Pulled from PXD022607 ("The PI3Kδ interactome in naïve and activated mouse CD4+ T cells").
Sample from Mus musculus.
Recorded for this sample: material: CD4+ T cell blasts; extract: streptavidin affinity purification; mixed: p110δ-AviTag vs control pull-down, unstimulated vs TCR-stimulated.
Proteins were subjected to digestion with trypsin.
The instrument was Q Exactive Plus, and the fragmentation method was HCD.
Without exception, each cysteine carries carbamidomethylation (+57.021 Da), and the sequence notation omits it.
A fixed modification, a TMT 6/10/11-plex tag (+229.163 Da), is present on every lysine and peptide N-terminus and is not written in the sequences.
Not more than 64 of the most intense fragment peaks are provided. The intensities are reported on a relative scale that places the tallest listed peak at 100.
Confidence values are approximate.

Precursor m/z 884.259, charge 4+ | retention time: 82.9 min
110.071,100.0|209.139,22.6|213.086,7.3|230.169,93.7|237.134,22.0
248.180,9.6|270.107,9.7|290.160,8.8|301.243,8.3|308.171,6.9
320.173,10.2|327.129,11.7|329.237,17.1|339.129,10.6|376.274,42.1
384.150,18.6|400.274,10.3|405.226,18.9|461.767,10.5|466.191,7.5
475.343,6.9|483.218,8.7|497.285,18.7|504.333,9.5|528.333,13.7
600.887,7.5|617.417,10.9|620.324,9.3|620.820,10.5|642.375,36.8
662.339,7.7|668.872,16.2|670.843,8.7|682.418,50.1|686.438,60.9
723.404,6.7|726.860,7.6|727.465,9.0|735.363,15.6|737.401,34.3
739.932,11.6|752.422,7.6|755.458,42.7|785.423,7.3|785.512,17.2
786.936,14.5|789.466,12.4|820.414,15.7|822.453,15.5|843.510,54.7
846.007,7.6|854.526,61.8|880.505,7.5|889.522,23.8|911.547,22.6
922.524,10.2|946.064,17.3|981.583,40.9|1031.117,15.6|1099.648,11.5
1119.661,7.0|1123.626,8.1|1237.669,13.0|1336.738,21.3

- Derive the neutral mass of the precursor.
  The m/z less the proton mass (1.00728), all multiplied by 4, is 3533.007 Da.

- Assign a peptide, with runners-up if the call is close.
  VAQNLVGPDNVHVALSLVDYKPELQK
Match probability: 0.99
Other candidates: none close

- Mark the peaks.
  imm(H) = 110.071; tag ion = 230.169; b6 = 854.526; y5 = 843.510; y7 2+ = 682.418; b5 = 755.458; y1 = 376.274; y13 2+ = 981.583; b4 = 642.375; b12 2+ = 737.401; y11 2+ = 889.522; int. VH-CO = 209.139; b7 = 911.547; int. VH = 237.134; b11 = 1336.738; int. GPDN = 384.150; y12 2+ = 946.064; b1 = 329.237; y14 2+ = 1031.117; b14 2+ = 822.453; b13 2+ = 786.936; b3 = 528.333; b10 = 1237.669; y9 2+ = 789.466; int. PDN = 327.129; y8 2+ = 739.932; y15 2+ = 1099.648; y3 = 617.417; b2 = 400.274; int. GPD = 270.107; y2 = 504.333; a5 = 727.465; a1 = 301.243; b9 = 1123.626; y10 2+ = 846.007; y6 2+ = 600.887; int. PD = 213.086; int. HVA = 308.171

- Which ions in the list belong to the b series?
  b1, b2, b3, b4, b5, b6, b7, b9, b10, b11, b12, b13 and b14.